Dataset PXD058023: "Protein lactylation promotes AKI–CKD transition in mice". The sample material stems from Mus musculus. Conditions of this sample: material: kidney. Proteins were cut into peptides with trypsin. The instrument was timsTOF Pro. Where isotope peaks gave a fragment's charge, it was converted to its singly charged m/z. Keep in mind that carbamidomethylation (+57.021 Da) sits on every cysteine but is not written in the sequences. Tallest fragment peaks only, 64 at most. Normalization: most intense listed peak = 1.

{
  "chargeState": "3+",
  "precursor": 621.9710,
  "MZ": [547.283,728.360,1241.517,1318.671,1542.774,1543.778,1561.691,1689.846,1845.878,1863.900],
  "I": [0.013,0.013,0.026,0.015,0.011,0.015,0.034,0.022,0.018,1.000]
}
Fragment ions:
y_4 547.283
y_10 1318.671
y_11 2+ 728.360
y_12 1542.774
y_13 1689.846
b_13 1561.691
prec 1863.900
y_12 isotope 1543.778
Top hit: SSFSHYSGLK[+86.0368]HEDKR, doubtful, 35%
Neutral mass: 1862.891 Da